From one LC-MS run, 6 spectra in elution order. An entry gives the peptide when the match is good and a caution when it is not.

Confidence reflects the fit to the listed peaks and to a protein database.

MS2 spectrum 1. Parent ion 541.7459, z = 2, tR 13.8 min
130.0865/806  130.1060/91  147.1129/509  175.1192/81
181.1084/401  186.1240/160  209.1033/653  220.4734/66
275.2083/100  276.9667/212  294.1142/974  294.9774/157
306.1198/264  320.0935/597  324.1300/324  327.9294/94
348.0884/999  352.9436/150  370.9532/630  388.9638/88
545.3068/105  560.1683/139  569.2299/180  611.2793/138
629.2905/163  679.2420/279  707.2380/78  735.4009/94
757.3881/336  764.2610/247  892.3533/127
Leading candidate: HADPDFTKK with an aluminium ion in place of three protons (+23.958 Da); the site is not settled
Est. probability: 0.90
Not ruled out: -
Identified fragments: 147.1129: y_1 | 275.2083: y_2 | 735.4009: y_6 | 209.1033: b_2 | 348.0884: b_3 | 560.1683: b_5 | 707.2380: b_6 | 130.0865: y_1-NH3 | 181.1084: a_2 | 320.0935: a_3 | 679.2420: a_6

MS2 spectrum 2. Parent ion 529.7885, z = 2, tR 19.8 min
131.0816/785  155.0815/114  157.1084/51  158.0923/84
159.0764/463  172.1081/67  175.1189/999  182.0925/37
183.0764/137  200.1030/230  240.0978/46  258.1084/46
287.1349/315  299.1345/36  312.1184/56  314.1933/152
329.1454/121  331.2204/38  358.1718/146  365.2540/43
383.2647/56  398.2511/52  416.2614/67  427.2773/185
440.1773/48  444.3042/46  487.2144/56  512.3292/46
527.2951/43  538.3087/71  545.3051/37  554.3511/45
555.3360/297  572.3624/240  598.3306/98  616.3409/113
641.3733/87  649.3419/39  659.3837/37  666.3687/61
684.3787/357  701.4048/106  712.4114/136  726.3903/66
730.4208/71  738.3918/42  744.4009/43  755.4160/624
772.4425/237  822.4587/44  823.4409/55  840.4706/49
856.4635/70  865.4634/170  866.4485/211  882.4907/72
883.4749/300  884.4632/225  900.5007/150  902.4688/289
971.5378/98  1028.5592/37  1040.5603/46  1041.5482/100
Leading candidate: SAQAEQLRR
Est. probability: 0.99
Not ruled out: -
Calculated monoisotopic mass: 1057.5629 Da; Mass error: -0.4 ppm; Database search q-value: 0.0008
Identified fragments: 175.1189: y_1 | 331.2204: y_2 | 444.3042: y_3 | 572.3624: y_4 | 701.4048: y_5 | 772.4425: y_6 | 900.5007: y_7 | 971.5378: y_8 | 159.0764: b_2 | 287.1349: b_3 | 358.1718: b_4 | 487.2144: b_5 | 884.4632: b_8 | 157.1084: y_1-H2O | 158.0923: y_1-NH3 | 314.1933: y_2-NH3 | 427.2773: y_3-NH3 | 554.3511: y_4-H2O | 555.3360: y_4-NH3 | 684.3787: y_5-NH3 | 755.4160: y_6-NH3 | 882.4907: y_7-H2O | 883.4749: y_7-NH3 | 866.4485: b_8-H2O | 131.0816: a_2 | 856.4635: a_8 | 172.1081: int. AQ-CO | 200.1030: int. AQ | 240.0978: int. EQ-H2O | 258.1084: int. EQ | 329.1454: int. QAE | 398.2511: int. QLR | 527.2951: int. EQLR

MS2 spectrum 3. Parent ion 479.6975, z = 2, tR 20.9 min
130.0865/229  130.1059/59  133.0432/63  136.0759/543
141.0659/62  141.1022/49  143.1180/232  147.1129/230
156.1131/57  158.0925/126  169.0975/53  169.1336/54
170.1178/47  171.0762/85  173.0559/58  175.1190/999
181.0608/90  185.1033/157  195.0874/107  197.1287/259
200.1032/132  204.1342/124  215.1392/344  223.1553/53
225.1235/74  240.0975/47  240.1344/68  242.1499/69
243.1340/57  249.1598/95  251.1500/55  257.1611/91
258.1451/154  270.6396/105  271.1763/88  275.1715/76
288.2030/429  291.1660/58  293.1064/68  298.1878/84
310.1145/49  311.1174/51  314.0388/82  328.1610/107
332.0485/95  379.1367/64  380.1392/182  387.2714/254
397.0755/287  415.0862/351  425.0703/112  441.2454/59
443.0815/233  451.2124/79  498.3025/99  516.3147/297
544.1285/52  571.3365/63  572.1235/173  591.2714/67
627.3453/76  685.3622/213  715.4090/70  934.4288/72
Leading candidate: EC(+57.02)EEVIR plus an aluminium ion in place of three protons (+23.958 Da), site not determined
Est. probability: 0.90
Not ruled out: -
Identified fragments: 175.1190: y_1 | 288.2030: y_2 | 387.2714: y_3 | 516.3147: y_4 | 314.0388: b_2 | 443.0815: b_3 | 572.1235: b_4 | 158.0925: y_1-NH3 | 271.1763: y_2-NH3 | 498.3025: y_4-H2O | 627.3453: y_5-H2O | 425.0703: b_3-H2O | 415.0862: a_3 | 544.1285: a_4 | 133.0432: Imm-C(cam)

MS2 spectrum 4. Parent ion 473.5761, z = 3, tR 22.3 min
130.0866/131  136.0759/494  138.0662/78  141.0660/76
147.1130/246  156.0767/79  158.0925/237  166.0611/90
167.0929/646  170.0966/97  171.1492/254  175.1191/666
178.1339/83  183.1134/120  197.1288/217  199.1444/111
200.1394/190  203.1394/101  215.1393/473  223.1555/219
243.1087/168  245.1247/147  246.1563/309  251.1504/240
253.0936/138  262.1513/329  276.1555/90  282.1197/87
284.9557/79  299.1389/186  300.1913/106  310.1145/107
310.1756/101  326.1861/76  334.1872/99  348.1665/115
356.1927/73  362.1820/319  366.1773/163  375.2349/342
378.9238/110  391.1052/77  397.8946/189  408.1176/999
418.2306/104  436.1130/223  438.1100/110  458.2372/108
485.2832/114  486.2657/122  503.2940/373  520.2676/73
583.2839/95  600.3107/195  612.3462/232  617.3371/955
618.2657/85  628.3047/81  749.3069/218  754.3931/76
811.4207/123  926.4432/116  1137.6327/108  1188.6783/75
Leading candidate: ELHLDH(+57.02)NQISR
Est. probability: 0.70
Not ruled out: ELHLD(+57.02)HNQISR (0.05)
Localization is not certain.
Identified fragments (top candidate): 175.1191: y_1 | 262.1513: y_2 | 375.2349: y_3 | 503.2940: y_4 | 617.3371: y_5 | 811.4207: y_6 | 926.4432: y_7 | 520.2676: y_8++ | 158.0925: y_1-NH3 | 245.1247: y_2-NH3 | 485.2832: y_4-H2O | 486.2657: y_4-NH3 | 600.3107: y_5-NH3 | 362.1820: b_3-H2O | 215.1393: a_2 | 356.1927: int. NQI | 366.1773: int. HLD

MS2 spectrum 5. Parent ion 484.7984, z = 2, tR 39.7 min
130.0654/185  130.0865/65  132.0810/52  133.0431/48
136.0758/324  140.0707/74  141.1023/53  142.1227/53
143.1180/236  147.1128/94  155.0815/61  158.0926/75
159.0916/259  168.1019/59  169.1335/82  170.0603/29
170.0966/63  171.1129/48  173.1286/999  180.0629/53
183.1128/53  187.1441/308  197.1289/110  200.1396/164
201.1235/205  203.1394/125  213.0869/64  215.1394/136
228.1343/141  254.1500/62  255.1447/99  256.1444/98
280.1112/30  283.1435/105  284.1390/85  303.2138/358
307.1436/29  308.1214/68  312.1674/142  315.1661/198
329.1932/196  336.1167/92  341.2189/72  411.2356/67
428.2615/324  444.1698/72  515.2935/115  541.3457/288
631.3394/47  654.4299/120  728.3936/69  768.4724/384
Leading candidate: SLNLKH(+15.99)IK
Est. probability: 0.50
Not ruled out: -
Identified fragments: 147.1128: y_1 | 541.3457: y_4 | 654.4299: y_5 | 768.4724: y_6 | 201.1235: b_2 | 315.1661: b_3 | 130.0865: y_1-NH3 | 183.1128: b_2-H2O | 173.1286: a_2 | 341.2189: int. LNL

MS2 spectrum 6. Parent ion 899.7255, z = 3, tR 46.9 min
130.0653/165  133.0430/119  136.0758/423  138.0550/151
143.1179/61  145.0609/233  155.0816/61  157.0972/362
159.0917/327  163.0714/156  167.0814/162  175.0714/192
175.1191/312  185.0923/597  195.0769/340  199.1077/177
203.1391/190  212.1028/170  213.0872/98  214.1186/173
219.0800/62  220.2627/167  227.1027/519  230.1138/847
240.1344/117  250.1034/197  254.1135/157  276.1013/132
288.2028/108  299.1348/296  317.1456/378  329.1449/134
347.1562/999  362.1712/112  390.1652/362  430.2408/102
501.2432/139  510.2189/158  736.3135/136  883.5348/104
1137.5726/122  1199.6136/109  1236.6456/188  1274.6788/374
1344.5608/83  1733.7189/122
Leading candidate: TQSMGLGSDGFTDSHHFGVPEYPSSG
Est. probability: 0.90
Not ruled out: -
Calculated monoisotopic mass: 2696.1449 Da; Mass error: +3.6 ppm; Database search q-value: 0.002
Identified fragments: 163.0714: y_2 | 250.1034: y_3 | 347.1562: y_4 | 510.2189: y_5 | 736.3135: y_7 | 230.1138: b_2 | 317.1456: b_3 | 145.0609: y_2-H2O | 329.1449: y_4-H2O | 212.1028: b_2-H2O | 213.0872: b_2-NH3 | 299.1348: b_3-H2O | 276.1013: int. SMG | 390.1652: int. PEY | 136.0758: Imm-Y

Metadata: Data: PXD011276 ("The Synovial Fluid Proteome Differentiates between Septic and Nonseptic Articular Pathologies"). The sample originates from Equus caballus. Recorded for this sample: material: synovial fluid; health: healthy; collection: post mortem, abattoir; extract: ProteoMiner low-abundance protein enrichment, on-bead tryptic digest. Enzyme: trypsin. Run on Q Exactive.